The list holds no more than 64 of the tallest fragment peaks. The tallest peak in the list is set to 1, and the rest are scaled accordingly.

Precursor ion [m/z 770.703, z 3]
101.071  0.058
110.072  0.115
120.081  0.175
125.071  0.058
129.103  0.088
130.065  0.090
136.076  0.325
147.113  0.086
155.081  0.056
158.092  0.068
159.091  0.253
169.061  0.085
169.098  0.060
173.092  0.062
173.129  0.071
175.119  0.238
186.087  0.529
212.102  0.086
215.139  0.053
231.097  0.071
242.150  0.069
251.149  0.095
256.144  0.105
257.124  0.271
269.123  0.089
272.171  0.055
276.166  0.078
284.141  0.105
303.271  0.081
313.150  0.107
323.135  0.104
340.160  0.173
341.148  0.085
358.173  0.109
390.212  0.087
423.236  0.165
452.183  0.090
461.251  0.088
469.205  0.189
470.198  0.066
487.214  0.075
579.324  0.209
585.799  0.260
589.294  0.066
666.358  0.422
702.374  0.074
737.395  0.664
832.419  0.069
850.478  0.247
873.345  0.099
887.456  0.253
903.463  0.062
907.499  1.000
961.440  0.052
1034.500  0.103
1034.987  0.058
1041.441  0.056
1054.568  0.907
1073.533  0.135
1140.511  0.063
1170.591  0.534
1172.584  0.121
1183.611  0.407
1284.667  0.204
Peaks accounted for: 101.07 immonium Q, 158.09 y1-NH3, 159.09 immonium W, 175.12 y1, 585.80 y10 2+, 702.37 y6, 873.35 b9, 887.46 y8, 1034.50 y19 2+, 1041.44 b11, 1073.53 y9, 1140.51 b12, 1170.59 y10
Potential peptides:
1. GNAGDC(+57.02)LANPAVPWGQGVEIER [0.90]
Elemental formula: C98H152N30O33S
Matched intensity: 20%
Taxon: Homo sapiens
Further peaks fit a co-eluting peptide: ANATEFGLASGVFTR, charge 2, m/z 770.89; its peaks: 186.09 b2, 257.12 b3, 276.17 y2, 358.17 b4, 423.24 y3, 487.21 b5, 579.32 y5, 666.36 y6, 737.40 y7, 850.48 y8, 907.50 y9, 1054.57 y10, 1183.61 y11

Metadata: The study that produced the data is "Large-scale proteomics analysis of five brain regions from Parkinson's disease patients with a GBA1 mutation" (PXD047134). The sample under study is from Homo sapiens. Experimental condition: material: brain tissue; clinical group: control. The proteins were cleaved with trypsin. Spectra were recorded on Q Exactive HF using HCD fragmentation.